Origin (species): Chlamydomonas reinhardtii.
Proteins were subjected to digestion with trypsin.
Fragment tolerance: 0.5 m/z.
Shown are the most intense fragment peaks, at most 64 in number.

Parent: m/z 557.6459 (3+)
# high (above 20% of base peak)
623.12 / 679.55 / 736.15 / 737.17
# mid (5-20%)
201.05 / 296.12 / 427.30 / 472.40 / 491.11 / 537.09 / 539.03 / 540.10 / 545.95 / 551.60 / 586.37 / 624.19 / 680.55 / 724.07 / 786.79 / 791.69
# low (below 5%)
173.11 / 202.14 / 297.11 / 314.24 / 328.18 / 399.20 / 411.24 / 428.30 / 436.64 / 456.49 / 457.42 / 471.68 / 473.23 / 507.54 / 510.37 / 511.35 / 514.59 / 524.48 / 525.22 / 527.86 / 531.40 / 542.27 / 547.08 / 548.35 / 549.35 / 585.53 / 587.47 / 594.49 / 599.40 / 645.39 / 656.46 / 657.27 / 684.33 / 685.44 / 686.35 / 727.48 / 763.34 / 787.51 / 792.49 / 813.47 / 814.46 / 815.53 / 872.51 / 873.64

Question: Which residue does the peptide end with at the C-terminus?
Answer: Lysine [K].

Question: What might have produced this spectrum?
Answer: VTLLGDPTTVQAEAKK - 99%

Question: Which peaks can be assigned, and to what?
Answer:
594.49: y11^2
623.12: y12^2 +G
679.55: y13^2 +L
736.15: y14^2 +L
491.11: y14^3
786.79: y15^2 +T
201.05: b2 +VT
314.24: b3 +L
427.30: b4 +L
296.12: b3-H2O
173.11: a2
551.60: parent-H2O^3
428.30: b4 13C